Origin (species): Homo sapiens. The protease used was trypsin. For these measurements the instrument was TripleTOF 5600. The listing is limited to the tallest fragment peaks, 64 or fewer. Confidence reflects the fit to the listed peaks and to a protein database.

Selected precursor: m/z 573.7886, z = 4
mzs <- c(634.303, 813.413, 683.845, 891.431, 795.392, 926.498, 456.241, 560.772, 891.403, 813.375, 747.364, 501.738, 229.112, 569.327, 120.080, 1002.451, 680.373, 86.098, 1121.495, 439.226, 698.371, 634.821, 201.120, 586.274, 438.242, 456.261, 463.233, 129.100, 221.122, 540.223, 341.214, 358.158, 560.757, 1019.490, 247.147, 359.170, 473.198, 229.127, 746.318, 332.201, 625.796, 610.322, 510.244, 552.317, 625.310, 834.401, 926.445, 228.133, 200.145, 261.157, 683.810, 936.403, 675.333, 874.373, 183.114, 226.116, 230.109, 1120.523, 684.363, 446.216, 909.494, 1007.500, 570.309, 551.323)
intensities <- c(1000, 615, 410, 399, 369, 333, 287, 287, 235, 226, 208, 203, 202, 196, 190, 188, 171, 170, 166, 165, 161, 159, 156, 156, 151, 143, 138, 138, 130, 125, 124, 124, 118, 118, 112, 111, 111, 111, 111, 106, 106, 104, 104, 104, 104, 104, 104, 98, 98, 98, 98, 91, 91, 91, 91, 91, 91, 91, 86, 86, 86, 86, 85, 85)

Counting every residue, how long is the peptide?
Length: 20 residues.

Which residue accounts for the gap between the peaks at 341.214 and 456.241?
Gap 115.027: aspartate (D), residue mass 115.027.

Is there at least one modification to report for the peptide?
The answer is no.

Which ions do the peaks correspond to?
261.157 = y2 +NK | 463.233 = y4 +MA | 747.364 = y6 +HF | 834.401 = y7 +S | 891.403 = y8 +G | 446.216 = y8^2 | 1019.490 = y9 +Q | 510.244 = y9^2 | 1120.523 = y10 +T | 560.757 = y10^2 | 634.303 = y11^2 +F | 683.845 = y12^2 +V | 228.133 = b2 +QV | 341.214 = b3 +L | 456.241 = b4 +D | 569.327 = b5 +L | 698.371 = b6 +E | 813.413 = b7 +D | 926.498 = b8 +L | 874.373 = y8-NH3 | 1002.451 = y9-NH3 | 625.796 = y11-NH3^2 | 438.242 = b4-H2O | 439.226 = b4-NH3 | 551.323 = b5-H2O | 680.373 = b6-H2O | 795.392 = b7-H2O | 1007.500 = b18-H2O^2 | 247.147 = internal-VF | 86.098 = Imm-L/I | 120.080 = Imm-F

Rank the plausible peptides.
{"QVLDLEDLVFTQGSHFMANK": "99%"}

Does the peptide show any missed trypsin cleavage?
None were missed.

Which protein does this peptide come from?
U5 small nuclear ribonucleoprotein 200 kDa helicase (SNRNP200, O75643), residues 407 to 426.

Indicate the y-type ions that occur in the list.
y2, y4, y6, y7, y8, y9, y10, y11 and y12.

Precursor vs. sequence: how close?
The error is -0.1 ppm relative to the theoretical m/z of 573.7887.